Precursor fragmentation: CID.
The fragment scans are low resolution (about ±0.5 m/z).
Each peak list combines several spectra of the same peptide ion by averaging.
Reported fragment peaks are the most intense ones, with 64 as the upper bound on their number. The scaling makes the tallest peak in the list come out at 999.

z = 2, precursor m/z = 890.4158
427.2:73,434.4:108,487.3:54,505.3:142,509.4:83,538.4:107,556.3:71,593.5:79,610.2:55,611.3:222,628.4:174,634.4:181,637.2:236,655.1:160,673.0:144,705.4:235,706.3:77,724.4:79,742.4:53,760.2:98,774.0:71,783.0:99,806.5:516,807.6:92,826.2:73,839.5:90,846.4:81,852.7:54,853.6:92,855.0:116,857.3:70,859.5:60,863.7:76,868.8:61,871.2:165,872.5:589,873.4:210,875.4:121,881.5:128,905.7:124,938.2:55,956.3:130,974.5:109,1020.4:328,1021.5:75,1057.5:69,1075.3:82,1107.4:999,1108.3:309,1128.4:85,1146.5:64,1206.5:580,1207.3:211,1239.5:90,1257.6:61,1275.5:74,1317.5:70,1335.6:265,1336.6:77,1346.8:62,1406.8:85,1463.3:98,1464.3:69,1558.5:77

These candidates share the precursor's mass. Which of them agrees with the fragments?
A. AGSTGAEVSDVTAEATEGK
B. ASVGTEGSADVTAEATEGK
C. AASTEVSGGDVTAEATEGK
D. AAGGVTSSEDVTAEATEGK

AGSTGAEVSDVTAEATEGK, listed as A. Matched b and y ion counts: 23 for A, 15 for B, 16 for C and 15 for D.

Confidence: almost certain
Peak annotations:
1107.4: y11
1206.5: y12
806.5: y8
1020.4: y10
1108.3: y11 M+1
1335.6: y13
705.4: y7
1207.3: y12 M+1
634.4: y6
505.3: y5
881.5: prec-H2O^2+
905.7: y9
875.4: b10
855.0: y18^2+
974.5: b11
434.4: y4
783.0: y16^2+
760.2: b9
807.6: y8 M+1
1406.8: y14
1075.3: b12
706.3: y7 M+1
1336.6: y13 M+1
1021.5: y10 M+1
1275.5: b14
427.2: b6-H2O
774.0: y16-H2O^2+
556.3: b7-H2O
857.3: b10-H2O
1057.5: b12-H2O
1146.5: b13
1346.8: b15
1257.6: b14-H2O
487.3: y5-H2O
742.4: b9-H2O